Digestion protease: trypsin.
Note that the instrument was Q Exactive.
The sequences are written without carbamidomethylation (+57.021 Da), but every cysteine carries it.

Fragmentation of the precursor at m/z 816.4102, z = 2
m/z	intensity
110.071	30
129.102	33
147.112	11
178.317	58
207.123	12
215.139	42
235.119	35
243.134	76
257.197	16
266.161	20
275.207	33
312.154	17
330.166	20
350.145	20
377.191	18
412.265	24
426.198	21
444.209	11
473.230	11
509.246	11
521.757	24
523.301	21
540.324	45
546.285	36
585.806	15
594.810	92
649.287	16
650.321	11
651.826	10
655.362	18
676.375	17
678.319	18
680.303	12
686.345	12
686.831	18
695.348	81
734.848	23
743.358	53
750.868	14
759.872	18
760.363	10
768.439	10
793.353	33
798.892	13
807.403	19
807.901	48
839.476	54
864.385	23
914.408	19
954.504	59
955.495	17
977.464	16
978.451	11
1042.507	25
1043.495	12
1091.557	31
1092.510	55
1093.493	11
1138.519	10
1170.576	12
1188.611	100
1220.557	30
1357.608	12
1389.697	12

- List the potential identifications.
  IESNPHDAIDQHKK - confident

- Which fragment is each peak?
  147.11 [y1], 275.21 [y2], 412.27 [y3], 540.32 [y4], 655.36 [y5], 768.44 [y6], 839.48 [y7], 954.50 [y8], 1091.56 [y9], 546.29 [y9++], 1188.61 [y10], 594.81 [y10++], 651.83 [y11++], 1389.70 [y12], 695.35 [y12++], 759.87 [y13++], 243.13 [b2], 330.17 [b3], 444.21 [b4], 678.32 [b6], 793.35 [b7], 864.39 [b8], 977.46 [b9], 1092.51 [b10], 1220.56 [b11], 1357.61 [b12], 743.36 [b13++], 129.10 [y1-H2O], 257.20 [y2-H2O], 523.30 [y4-NH3], 585.81 [y10-H2O++], 686.35 [y12-H2O++], 686.83 [y12-NH3++], 750.87 [y13-H2O++], 312.15 [b3-H2O], 426.20 [b4-H2O], 734.85 [b13-NH3++], 215.14 [a2], 650.32 [a6], 807.40 [precursor-H2O++], 807.90 [precursor-NH3++], 207.12 [int PH-CO], 235.12 [int PH], 266.16 [int HK], 350.15 [int PHD], 509.25 [int DQHK], 110.07 [imm. H]

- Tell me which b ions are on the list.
  b2, b3, b4, b6, b7, b8, b9, b10, b11, b12 and b13.

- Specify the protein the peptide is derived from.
  DNA replication complex GINS protein SLD5 (sld-5, Q9U2W9), residues 102 to 115.

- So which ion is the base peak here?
  m/z: 1188.611 | Ion: y10 | Description: the last 10 residues (PHDAIDQHKK), charge 1+

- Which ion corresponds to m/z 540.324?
  Ion y4 is the peak at m/z 540.324: the last 4 residues (QHKK), charge 1+.